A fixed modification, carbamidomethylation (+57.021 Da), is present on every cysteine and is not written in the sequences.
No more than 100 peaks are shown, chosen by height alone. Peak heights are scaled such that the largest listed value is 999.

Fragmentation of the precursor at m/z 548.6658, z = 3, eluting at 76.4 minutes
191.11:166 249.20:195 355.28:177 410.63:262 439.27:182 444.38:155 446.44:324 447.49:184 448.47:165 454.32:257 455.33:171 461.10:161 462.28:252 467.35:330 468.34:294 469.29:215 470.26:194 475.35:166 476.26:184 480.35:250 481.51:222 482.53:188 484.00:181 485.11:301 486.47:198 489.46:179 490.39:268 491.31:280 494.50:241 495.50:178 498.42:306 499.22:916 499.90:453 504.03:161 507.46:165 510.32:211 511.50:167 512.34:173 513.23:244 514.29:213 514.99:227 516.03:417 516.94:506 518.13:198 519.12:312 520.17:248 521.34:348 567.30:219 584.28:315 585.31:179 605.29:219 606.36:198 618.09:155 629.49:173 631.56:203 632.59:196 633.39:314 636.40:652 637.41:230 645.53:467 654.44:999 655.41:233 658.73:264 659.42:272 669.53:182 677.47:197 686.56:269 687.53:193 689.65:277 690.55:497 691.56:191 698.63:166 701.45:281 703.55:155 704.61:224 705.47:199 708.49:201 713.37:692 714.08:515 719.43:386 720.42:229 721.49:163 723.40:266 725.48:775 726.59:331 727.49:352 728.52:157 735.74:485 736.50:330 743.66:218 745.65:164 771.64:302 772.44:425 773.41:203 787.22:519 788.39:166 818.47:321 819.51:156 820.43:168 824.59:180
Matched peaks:
y5 567.30
y6 654.44
y7 725.48
y8 824.59
y13²⁺ 713.37
y14²⁺ 787.22
b7 820.43
b14²⁺ 745.65
a2 191.11
y3 or b3 355.28
y12²⁺ or b12²⁺ 645.53
y6 13C 655.41
y7 13C 726.59
Best match: AFK[Label:13C(6)15N(2)]DK[Label:13C(6)15N(2)]VDVASVIVTK[Label:13C(6)15N(2)]
Confidence in the match: 0.99
Next best: none found
Modifications: a heavy SILAC label on K3, a heavy SILAC label on K5 and a heavy SILAC label on K15
Elemental formula: C56[13C]18H126N12[15N]6O22
Error: +2.2 ppm
Intensity explained: 18%
Bond coverage: 7 of 14
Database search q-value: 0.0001
Organism: Homo sapiens
Neutral mass: 1642.976 Da
Residues whose order the peaks leave open: K3-D7, V11-T14

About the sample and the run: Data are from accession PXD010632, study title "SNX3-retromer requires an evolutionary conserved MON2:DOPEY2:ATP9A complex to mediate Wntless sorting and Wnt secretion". Species: Homo sapiens. Sample details: strain: RPE-1; material: cell lysate; extract: GFP nanotrap immunoprecipitation; silac channels: GFP (light), GFP-SNX3 (medium), GFP-SNX12 (heavy). For digestion, trypsin was used. Peptides were fragmented with CID and the spectra were recorded on LTQ Orbitrap Velos. Fragment m/z values are accurate only to about 0.5.